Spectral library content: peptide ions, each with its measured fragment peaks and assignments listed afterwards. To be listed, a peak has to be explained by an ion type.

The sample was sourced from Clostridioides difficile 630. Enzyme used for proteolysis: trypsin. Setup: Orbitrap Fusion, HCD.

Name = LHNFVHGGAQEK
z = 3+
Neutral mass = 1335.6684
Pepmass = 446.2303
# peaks
147.11 | 57 "y1"
223.16 | 29 "a2"
251.15 | 100 "b2"
258.14 | 37 "y2-H2O"
276.16 | 28 "y2"
363.68 | 33 "y7^2"
365.19 | 34 "b3"
408.53 | 23 "y11^3"
512.26 | 26 "b4"
532.27 | 35 "y5"
589.29 | 83 "y6"
726.35 | 36 "y7"
Probability: 99%

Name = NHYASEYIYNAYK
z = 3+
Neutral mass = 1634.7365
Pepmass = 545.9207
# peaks
147.11 | 17 "y1"
158.09 | 4 "internal-NA-CO"
186.09 | 7 "internal-NA"
199.07 | 15 "internal-SE-H2O"
207.11 | 5 "internal-YA-CO"
217.08 | 3 "internal-SE"
224.11 | 4 "a2"
235.08 | 20 "b2-NH3"
235.11 | 3 "internal-YA"
249.16 | 23 "internal-YI-CO"
252.11 | 73 "b2"
277.15 | 9 "internal-YI"
278.11 | 35 "internal-YN"
292.17 | 5 "y2-H2O"
301.13 | 4 "internal-HY"
310.18 | 40 "y2"
342.64 | 2 "b6-H2O^2"
349.15 | 52 "internal-YNA"
381.21 | 26 "y3"
391.20 | 12 "internal-IYN"
397.16 | 6 "b3-H2O"
398.15 | 10 "b3-NH3"
415.17 | 58 "b3"
433.18 | 4 "b7^2"
462.23 | 8 "internal-IYNA"
469.18 | 11 "b4-NH3"
478.23 | 11 "y4-NH3"
486.21 | 40 "b4"
495.26 | 33 "y4"
512.21 | 6 "internal-YNAY"
555.23 | 24 "b5-H2O"
573.24 | 16 "b5"
641.29 | 4 "y5-NH3"
658.32 | 100 "y5"
674.29 | 9 "a6"
684.27 | 40 "b6-H2O"
702.28 | 50 "b6"
754.37 | 2 "y6-NH3"
771.40 | 33 "y6"
837.35 | 12 "a7"
848.32 | 7 "b7-NH3"
865.35 | 30 "b7"
934.47 | 11 "y7"
978.43 | 3 "b8"
Probability: 99%